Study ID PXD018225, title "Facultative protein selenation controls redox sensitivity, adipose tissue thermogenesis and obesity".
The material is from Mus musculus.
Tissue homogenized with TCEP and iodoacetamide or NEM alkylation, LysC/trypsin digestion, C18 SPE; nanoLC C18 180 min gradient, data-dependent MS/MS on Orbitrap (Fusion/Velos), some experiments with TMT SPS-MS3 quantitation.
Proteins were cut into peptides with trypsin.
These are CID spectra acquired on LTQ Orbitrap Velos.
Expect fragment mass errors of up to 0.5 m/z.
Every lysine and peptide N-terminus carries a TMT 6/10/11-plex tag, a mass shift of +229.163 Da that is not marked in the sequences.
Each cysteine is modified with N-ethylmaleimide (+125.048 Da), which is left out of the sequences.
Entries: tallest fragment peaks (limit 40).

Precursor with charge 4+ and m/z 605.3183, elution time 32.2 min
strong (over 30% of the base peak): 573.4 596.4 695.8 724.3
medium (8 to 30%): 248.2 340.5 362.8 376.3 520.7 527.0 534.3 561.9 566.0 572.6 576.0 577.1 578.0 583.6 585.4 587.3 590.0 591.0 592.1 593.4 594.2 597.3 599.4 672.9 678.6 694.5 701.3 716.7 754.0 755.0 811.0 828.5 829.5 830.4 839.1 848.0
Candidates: {"ASPDTPPERVDENGPELLPR": "60%"}
Assignments: 362.8 = y6++ | 573.4 = y15+++ | 701.3 = b5+ | 724.3 = y6+ | 848.0 = b14++